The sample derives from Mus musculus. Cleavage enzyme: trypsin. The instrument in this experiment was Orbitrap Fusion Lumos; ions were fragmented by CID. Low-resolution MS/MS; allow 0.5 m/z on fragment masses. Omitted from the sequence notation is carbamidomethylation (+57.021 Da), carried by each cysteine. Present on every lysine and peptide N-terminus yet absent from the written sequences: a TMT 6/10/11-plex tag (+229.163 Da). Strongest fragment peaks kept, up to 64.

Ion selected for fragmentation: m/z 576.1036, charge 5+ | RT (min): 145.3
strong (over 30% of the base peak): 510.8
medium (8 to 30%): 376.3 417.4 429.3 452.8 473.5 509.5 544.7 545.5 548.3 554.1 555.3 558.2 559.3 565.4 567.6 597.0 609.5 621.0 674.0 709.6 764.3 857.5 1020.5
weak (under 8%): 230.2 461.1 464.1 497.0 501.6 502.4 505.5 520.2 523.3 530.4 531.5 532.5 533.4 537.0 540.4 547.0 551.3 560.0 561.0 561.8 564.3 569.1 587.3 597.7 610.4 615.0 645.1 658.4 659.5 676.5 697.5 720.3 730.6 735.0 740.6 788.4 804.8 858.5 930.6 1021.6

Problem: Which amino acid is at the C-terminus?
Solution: It is lysine (K).

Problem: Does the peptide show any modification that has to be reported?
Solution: No modifications to list.

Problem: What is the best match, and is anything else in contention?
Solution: QASAAENHIHELEEALAGERDK
Conf.: 99%
Competing matches: -

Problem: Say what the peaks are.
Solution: y1 = 376.3 | y5(2+) = 417.4 | y6(2+) = 452.8 | y7(2+) = 509.5 | y9(2+) = 609.5 | y10(2+) = 674.0 | y11(2+) = 730.6 | y18(3+) = 764.3 | b2 = 429.3 | b4 = 587.3 | b5 = 658.4 | b11(2+) = 709.6 | b13(3+) = 554.1 | b14(3+) = 597.0 | b15(2+) = 930.6 | b15(3+) = 621.0 | b8-H2O = 1020.5 | b11(3+) or y2-H2O = 473.5 | b12(3+) or b8-H2O(2+) = 510.8

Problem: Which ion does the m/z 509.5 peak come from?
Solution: The identity of the m/z 509.5 peak is y7(2+): the last 7 residues (LAGERDK), charge 2+.

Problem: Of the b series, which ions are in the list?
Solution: b2, b4, b5, b11, b13, b14 and b15.

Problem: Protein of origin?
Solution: Lamin-B2 (Lmnb2, P21619), residues 305 to 326.

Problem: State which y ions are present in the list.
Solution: y1, y5, y6, y7, y9, y10, y11 and y18.